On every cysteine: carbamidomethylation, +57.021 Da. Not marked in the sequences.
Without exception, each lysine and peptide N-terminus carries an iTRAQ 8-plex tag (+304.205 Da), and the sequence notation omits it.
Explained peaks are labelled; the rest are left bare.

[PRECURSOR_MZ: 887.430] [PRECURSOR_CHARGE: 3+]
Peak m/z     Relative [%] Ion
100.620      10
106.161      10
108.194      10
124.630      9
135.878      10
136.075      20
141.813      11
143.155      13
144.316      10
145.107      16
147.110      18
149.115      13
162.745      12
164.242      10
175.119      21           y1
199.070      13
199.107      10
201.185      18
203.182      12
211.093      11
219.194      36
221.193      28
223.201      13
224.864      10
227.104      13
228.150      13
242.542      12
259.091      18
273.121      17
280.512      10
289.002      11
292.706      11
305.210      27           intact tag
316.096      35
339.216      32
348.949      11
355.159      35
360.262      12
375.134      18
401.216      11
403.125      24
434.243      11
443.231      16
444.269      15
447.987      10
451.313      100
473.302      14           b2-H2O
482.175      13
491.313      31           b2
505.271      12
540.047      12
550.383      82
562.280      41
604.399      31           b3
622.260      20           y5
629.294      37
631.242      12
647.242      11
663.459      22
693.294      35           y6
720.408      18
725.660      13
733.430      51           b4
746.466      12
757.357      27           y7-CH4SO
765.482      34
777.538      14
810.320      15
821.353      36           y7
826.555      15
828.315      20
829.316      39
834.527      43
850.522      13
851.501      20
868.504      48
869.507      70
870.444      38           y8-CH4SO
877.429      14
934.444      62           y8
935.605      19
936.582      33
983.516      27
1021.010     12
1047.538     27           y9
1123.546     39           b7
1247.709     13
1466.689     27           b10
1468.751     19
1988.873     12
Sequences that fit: {"SVLEM(+15.99)QDLDDFLLQADM(+15.99)ANR": "very high"}
Mods: oxidation on M5 and oxidation on M17; Formula: C105[13C]7H182N29[15N]O40S2; Calculated monoisotopic mass: 2659.2776 Da; Intensity explained: 24%; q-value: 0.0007; From protein: G domain-containing protein (PTTT1_LOCUS52421, A0A8J9X7D3); Residues: 72-91; Precursor neutral mass: 2659.268 Da

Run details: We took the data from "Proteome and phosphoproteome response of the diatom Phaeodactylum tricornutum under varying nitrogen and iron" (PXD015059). The sample is from Phaeodactylum tricornutum. Digestion protease: trypsin. The instrument in this experiment was LTQ Orbitrap Velos.